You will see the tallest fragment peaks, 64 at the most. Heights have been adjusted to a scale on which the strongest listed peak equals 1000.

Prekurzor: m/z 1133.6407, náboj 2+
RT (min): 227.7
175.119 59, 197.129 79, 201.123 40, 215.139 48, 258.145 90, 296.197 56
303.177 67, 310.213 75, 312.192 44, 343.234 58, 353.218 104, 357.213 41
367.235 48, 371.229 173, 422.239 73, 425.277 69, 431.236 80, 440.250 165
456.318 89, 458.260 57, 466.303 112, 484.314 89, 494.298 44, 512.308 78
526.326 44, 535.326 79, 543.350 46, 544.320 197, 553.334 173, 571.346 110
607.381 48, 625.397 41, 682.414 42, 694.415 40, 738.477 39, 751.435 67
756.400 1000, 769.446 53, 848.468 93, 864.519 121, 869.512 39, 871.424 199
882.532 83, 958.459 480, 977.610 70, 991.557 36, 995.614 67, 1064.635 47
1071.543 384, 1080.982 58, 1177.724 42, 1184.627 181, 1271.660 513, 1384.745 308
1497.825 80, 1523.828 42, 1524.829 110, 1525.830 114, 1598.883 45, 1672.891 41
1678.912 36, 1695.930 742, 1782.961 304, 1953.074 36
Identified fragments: y1 = 175.12, y2 = 303.18, y3 = 431.24, y4 = 544.32, y6 = 756.40, y7 = 871.42, y8 = 958.46, y9 = 1071.54, y10 = 1184.63, y11 = 1271.66, y12 = 1384.75, y13 = 1497.83, y14 = 1598.88, y15 = 1695.93, y15²⁺ = 848.47, y16 = 1782.96, y18 = 1953.07, b2 = 215.14, b4 = 371.23, b5 = 484.31, b6 = 571.35, b8 = 769.45, b9 = 882.53, b10 = 995.61, y15-NH3 = 1678.91, b2-H2O = 197.13, b3-H2O = 296.20, b4-H2O = 353.22, b5-H2O = 466.30, b6-H2O = 553.33, b8-H2O = 751.44, b9-H2O = 864.52, b10-H2O = 977.61, b11-H2O = 1064.64, b12-H2O = 1177.72, a4 = 343.23, a5 = 456.32, a6 = 543.35, int TV = 201.12, int TVG = 258.15, int PTL = 312.19, int VGLS = 357.21, int PTLL = 425.28, int PTLLS = 512.31, int PTLLSL = 625.40
Top candidate: LTVGLSPTLLSLLSDPDLQQR - 0.99
PTMs: none
Elemental formula: C100H172N26O33
Calculated monoisotopic mass: 2265.2580 Da
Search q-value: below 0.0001
Stretches of unproven order: L1-T2, P16-D17

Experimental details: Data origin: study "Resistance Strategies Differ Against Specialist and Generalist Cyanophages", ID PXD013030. Conditions of this sample: organism: Synechococcus; treatment: cyanophage infection. The protease used was trypsin. The peptide ions were fragmented by HCD; the mass spectrometer was Q Exactive.